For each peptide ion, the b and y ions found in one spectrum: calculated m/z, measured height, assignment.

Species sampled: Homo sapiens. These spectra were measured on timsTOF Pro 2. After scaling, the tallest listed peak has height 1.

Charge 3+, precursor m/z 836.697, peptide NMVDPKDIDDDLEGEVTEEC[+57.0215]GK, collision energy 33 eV
  246.091	0.10 "b2"
  345.159	0.46 "b3"
  364.165	0.63 "y3"
  411.687	0.17 "y7++"
  460.186	0.75 "b4"
  493.208	0.56 "y4"
  504.719	0.54 "y9++"
  514.740	0.35 "b9++"
  557.239	0.10 "b5"
  569.240	0.83 "y10++"
  622.250	0.57 "y5"
  625.782	0.62 "y11++"
  629.766	0.27 "b11++"
  686.308	0.35 "b12++"
  723.298	0.74 "y6"
  750.830	0.28 "b13++"
  779.341	0.22 "b14++"
  800.361	0.16 "b7"
  822.366	0.54 "y7"
  843.862	0.61 "b15++"
  893.396	0.19 "b16++"
  913.445	0.51 "b8"
  943.920	0.19 "b17++"
  951.409	0.81 "y8"
  1008.430	0.84 "y9"
  1008.441	1.00 "b18++"
  1024.952	0.50 "y18++"
  1028.472	0.18 "b9"
  1082.465	0.17 "y19++"
  1132.000	0.09 "y20++"
  1137.473	0.53 "y10"
  1143.499	0.09 "b10"
  1250.557	0.20 "y11"
  1258.526	0.22 "b11"
  1371.610	0.22 "b12"
  1500.652	0.34 "b13"
  1557.674	0.08 "b14"

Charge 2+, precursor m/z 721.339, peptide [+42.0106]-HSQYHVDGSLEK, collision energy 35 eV
  147.113	1.00 "y1"
  267.109	0.21 "b2"
  395.167	0.74 "b3"
  648.320	0.62 "y6"
  1047.510	0.62 "y9"
  1175.569	0.93 "y10"

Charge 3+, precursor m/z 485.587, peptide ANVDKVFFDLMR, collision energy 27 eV
  186.087	0.20 "b2"
  267.639	0.13 "y4++"
  306.159	0.23 "y2"
  341.173	0.11 "y5++"
  400.183	0.10 "b4"
  419.243	0.56 "y3"
  528.278	0.21 "b5"
  528.289	0.07 "y8++"
  534.270	1.00 "y4"
  575.301	0.12 "b10++"
  585.802	0.11 "y9++"
  627.346	0.30 "b6"
  635.337	0.16 "y10++"
  640.821	0.23 "b11++"
  681.339	0.83 "y5"
  692.358	0.16 "y11++"
  774.414	0.07 "b7"
  828.407	0.76 "y6"
  927.476	0.29 "y7"
  1055.571	0.15 "y8"
  1149.594	0.18 "b10"
  1170.598	0.03 "y9"

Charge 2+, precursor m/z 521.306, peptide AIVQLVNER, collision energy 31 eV
  284.197	0.24 "b3"
  418.204	0.59 "y3"
  517.273	0.60 "y4"
  630.357	0.94 "y5"
  758.416	1.00 "y6"
  857.484	0.53 "y7"

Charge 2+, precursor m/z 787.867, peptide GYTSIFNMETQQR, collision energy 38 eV
  303.178	0.76 "y2"
  322.140	0.67 "b3"
  409.172	1.00 "b4"
  431.236	0.51 "y3"
  522.256	0.63 "b5"
  532.284	0.97 "y4"
  661.326	0.77 "y5"
  669.324	0.31 "b6"
  783.367	0.16 "b7"
  792.367	0.71 "y6"
  906.410	0.14 "y7"
  1053.478	0.17 "y8"
  1253.594	0.19 "y10"